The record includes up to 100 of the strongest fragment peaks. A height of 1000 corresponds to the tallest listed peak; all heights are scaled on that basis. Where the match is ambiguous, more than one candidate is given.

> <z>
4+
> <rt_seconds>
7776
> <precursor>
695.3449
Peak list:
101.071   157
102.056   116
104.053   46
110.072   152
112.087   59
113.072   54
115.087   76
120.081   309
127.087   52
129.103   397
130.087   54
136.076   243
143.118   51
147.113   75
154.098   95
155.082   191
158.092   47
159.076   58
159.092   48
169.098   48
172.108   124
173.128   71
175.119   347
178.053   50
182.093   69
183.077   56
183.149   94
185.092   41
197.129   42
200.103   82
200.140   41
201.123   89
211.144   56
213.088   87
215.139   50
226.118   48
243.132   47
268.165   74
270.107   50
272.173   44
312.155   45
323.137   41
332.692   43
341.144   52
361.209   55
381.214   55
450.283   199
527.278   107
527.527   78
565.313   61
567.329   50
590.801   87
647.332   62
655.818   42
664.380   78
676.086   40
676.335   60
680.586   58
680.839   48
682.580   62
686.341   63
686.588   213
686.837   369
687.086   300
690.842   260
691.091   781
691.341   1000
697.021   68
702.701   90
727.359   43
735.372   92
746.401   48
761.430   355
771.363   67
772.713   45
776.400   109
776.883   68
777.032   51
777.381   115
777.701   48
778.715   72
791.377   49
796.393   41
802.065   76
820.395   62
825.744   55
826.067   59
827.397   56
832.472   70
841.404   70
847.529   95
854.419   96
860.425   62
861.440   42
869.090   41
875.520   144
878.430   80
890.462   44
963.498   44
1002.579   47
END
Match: QASAAEDRIRELEEAMAGERDKFR - 90%
Modifications: none
Monoisotopic mass: 2777.3515 Da
Precursor error: -0.4 ppm
Matched intensity: 40%
Bonds covered: 8 of 23
From protein: Lamin-B2 (LMNB2, Q03252)
Order taken from the database: Q1-A2, S3-D7, R8-E13, A15-E19, K22-F23
Fragment annotation: 101.071 a1, 102.056 imm(E), 104.053 imm(M), 112.087 imm(R-NH3), 120.081 imm(F), 158.092 y1-NH3, 172.108 a2, 175.119 y1, 182.093 b2-H2O, 183.077 b2-NH3, 200.103 b2, 270.107 b3-NH3, 341.144 b4-NH3, 361.209 y5++, 450.283 y3, 565.313 y4, 590.801 y10++, 690.842 prec-H2O++++, 691.091 prec-NH3++++, 691.341 prec-NH3++++ isotope, 702.701 y17+++, 735.372 b13++, 777.032 b21+++, 791.377 b14-NH3++, 860.425 y22+++

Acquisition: The sample is from Homo sapiens. Sample details: material: peripheral blood mononuclear cells; treatment: inflammatory stimulation; extract: nuclear proteins; method: Q Exactive LC-MS/MS. Proteolytic enzyme: trypsin. Fragmentation | HCD.